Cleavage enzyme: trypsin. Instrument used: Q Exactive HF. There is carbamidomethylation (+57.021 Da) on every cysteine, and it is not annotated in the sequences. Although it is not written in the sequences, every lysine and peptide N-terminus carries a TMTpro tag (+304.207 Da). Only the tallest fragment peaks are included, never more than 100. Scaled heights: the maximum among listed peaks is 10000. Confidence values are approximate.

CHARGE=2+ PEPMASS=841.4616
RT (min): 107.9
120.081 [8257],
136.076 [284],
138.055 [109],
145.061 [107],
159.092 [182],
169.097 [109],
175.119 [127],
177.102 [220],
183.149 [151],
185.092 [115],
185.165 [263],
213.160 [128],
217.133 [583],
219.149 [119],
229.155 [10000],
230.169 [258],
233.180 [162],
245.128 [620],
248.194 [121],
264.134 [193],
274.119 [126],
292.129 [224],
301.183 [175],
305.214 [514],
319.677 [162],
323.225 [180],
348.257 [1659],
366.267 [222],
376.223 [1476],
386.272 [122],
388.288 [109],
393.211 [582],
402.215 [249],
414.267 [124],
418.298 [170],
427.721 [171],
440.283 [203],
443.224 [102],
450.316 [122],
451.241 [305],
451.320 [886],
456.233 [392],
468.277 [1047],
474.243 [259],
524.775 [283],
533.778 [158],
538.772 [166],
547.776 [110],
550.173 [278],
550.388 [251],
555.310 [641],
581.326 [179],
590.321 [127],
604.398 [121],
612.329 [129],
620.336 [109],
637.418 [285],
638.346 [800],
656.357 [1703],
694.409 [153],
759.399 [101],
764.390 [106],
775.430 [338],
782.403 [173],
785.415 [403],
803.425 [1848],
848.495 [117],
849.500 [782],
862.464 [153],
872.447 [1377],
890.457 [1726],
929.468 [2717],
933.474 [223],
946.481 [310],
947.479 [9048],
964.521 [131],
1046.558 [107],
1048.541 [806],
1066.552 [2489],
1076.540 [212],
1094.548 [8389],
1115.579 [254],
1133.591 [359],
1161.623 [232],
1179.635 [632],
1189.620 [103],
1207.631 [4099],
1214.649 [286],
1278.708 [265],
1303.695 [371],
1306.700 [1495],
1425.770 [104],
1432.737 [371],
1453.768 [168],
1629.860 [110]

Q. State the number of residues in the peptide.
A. 12 residues.

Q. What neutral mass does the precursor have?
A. By the relation M = (m/z − 1.00728) × 2, M is 1680.909 Da.

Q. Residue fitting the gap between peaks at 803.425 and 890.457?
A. Here the gap is 87.032, a match for serine (S) with its residue mass of 87.032.

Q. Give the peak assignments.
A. 229.155 -> y2; 947.479 -> b6; 1094.548 -> b7; 120.081 -> F immonium; 1207.631 -> b8; 929.468 -> b6-H2O; 1066.552 -> a7; 803.425 -> b4; 890.457 -> b5; 656.357 -> b3; 1306.700 -> b9; 376.223 -> y3; 872.447 -> b5-H2O; 468.277 -> b1; 638.346 -> b3-H2O; 555.310 -> b2; 1179.635 -> a8; 245.128 -> int. FP; 217.133 -> int. FP-CO; 305.214 -> cleaved tag; 785.415 -> b4-H2O; 775.430 -> a4; 1214.649 -> y11; 136.076 -> Y immonium; 1278.708 -> a9; 185.165 -> int. LV-CO; 292.129 -> int. FSG; 1076.540 -> b7-H2O; 440.283 -> a1; 1453.768 -> b10; 862.464 -> a5; 213.160 -> int. LV; 274.119 -> int. FSG-H2O; 145.061 -> int. SG; 1425.770 -> a10; 1189.620 -> b8-H2O

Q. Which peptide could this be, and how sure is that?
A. YSTFSGFLVFPL
ID confidence: high
Next best: none close
Likely also present: ISVGSDADLVIWDPDSVK (3+, m/z 842.13): 451.320 -> y1; 550.388 -> y2; 604.398 -> b3; 637.418 -> y3; 849.500 -> y5; 964.521 -> y6